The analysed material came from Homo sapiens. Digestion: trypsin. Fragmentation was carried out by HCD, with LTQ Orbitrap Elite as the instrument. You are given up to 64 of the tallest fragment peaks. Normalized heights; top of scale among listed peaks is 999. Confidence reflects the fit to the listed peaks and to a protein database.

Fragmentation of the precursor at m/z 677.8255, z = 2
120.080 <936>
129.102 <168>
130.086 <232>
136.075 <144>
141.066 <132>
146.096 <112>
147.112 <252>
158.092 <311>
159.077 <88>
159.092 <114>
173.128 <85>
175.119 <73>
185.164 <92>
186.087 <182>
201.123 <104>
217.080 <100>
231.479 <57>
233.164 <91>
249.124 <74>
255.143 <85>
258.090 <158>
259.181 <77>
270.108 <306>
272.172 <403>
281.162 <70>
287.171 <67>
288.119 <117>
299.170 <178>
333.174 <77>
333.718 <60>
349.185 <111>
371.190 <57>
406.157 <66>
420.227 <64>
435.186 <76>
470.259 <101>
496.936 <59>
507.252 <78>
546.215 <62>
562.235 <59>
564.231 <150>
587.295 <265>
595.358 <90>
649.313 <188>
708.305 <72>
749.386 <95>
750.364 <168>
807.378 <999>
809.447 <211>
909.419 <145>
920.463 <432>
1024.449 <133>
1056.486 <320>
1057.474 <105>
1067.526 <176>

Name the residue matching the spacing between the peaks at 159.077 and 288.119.
A gap of 129.042 fits glutamate (E), residue mass 129.043.

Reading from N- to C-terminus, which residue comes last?
R, arginine.

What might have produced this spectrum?
ASEFLGYWEPR (high, 99%)

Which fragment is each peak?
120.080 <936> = immonium F
129.102 <168> = none
130.086 <232> = none
136.075 <144> = immonium Y
141.066 <132> = b2-H2O
146.096 <112> = none
147.112 <252> = none
158.092 <311> = y1-NH3
159.077 <88> = b2
159.092 <114> = immonium W
173.128 <85> = none
175.119 <73> = y1
185.164 <92> = none
186.087 <182> = none
201.123 <104> = none
217.080 <100> = internal-SE
231.479 <57> = none
233.164 <91> = none
249.124 <74> = none
255.143 <85> = y2-NH3
258.090 <158> = none
259.181 <77> = none
270.108 <306> = b3-H2O
272.172 <403> = y2
281.162 <70> = none
287.171 <67> = none
288.119 <117> = b3
299.170 <178> = none
333.174 <77> = none
333.718 <60> = none
349.185 <111> = none
371.190 <57> = none
406.157 <66> = none
420.227 <64> = none
435.186 <76> = b4
470.259 <101> = none
496.936 <59> = none
507.252 <78> = none
546.215 <62> = none
562.235 <59> = none
564.231 <150> = none
587.295 <265> = y4
595.358 <90> = none
649.313 <188> = none
708.305 <72> = none
749.386 <95> = none
750.364 <168> = y5
807.378 <999> = y6
809.447 <211> = none
909.419 <145> = none
920.463 <432> = y7
1024.449 <133> = none
1056.486 <320> = none
1057.474 <105> = none
1067.526 <176> = y8

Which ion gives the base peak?
That's y6 at m/z 807.378, in other words the last 6 residues (GYWEPR), charge 1+.